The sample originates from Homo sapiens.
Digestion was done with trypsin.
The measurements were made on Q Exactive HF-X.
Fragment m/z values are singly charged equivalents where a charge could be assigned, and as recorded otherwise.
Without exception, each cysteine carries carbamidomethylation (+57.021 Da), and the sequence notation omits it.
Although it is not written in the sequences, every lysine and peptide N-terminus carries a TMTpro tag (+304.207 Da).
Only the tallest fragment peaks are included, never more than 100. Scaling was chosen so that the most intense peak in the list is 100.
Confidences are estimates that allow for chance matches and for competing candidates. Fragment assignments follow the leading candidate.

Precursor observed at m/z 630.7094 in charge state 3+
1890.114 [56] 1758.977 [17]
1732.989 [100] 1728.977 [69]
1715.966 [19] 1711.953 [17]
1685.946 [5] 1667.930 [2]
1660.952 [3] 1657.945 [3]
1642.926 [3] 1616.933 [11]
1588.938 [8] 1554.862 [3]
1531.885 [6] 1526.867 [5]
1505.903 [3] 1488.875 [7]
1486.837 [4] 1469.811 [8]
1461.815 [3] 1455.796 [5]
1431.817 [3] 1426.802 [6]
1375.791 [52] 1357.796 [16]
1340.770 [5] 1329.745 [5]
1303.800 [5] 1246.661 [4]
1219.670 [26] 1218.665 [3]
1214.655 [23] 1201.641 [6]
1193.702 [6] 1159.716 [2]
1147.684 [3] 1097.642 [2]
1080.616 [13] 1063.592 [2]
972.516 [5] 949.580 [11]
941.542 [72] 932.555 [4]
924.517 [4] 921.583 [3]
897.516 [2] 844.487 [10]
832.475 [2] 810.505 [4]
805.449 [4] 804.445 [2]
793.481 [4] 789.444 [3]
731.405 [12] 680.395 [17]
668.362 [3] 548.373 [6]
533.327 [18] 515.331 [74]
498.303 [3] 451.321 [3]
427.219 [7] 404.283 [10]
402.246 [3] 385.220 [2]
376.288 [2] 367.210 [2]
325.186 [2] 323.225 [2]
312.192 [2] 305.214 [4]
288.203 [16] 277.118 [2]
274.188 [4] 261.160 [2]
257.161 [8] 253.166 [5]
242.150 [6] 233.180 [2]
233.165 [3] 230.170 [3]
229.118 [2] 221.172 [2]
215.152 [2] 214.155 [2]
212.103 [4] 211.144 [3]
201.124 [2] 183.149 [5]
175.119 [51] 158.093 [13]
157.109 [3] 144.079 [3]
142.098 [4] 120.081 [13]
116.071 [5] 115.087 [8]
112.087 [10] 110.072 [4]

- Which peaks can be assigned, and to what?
  175.119 y1 +R; 274.188 y2 +V; 402.246 y3 +Q; 515.331 y4 +L; 731.405 y6 +TD; 844.487 y7 +L; 941.542 y8 +P; 1097.642 y9 +R; 1357.796 y11 +FL; 1486.837 y12 +E; 404.283 b1 +V; 533.327 b2 +E; 680.395 b3 +F; 793.481 b4 +L; 949.580 b5 +R; 1159.716 b7 +PL; 1375.791 b9 +TD; 1488.875 b10 +L; 1616.933 b11 +Q; 157.109 y1-H2O; 158.093 y1-NH3; 257.161 y2-NH3; 385.220 y3-NH3; 498.303 y4-NH3; 924.517 y8-NH3; 1080.616 y9-NH3; 1193.702 y10-NH3; 1340.770 y11-NH3; 1469.811 y12-NH3; 932.555 b5-NH3; 376.288 a1; 921.583 a5; 1588.938 a11; 1890.114 prec; 183.149 internal PL-CO; 201.124 internal DL-CO; 211.144 internal PL; 214.155 internal LQ-CO; 229.118 internal DL; 233.165 internal FL-CO; 242.150 internal LQ; 261.160 internal FL; 277.118 internal EF; 312.192 internal PLT; 427.219 internal PLTD; 668.362 internal PLTDLQ; 112.087 R-NH3 immonium; 120.081 F immonium; 305.214 tag ion

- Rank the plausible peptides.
  * VEFLRPLTDLQVR - 99%